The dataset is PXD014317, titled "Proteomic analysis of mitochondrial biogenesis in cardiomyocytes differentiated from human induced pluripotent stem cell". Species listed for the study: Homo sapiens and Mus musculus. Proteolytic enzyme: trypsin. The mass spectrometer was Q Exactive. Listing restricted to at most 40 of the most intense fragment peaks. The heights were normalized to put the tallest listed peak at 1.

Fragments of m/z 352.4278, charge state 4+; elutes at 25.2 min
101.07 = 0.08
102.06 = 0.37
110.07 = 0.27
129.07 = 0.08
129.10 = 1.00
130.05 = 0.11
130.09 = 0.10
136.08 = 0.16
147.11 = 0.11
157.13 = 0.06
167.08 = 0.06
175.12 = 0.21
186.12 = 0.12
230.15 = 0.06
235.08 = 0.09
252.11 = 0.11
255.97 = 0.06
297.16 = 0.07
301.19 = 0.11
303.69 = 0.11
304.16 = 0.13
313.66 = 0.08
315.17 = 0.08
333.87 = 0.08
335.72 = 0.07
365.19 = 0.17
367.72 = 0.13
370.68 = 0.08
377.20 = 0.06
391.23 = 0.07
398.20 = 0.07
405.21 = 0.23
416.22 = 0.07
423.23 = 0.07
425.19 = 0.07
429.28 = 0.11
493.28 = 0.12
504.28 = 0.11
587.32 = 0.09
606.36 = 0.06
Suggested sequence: VNHNKYM(ox)VTER
Chance of being right: 99%
Lower-ranked matches: none
Modified residues: oxidation on M7; Chemical formula: C59H95N19O19S; Cleavages seen: 5 of 10; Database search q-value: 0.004; Precursor neutral mass: 1405.682 Da
Assignments: 102.06 = imm(E), 110.07 = imm(H), 136.08 = imm(Y), 175.12 = y1, 186.12 = a2, 297.16 = b5++, 304.16 = y2, 405.21 = y3, 504.28 = y4, 587.32 = y5-CH4SO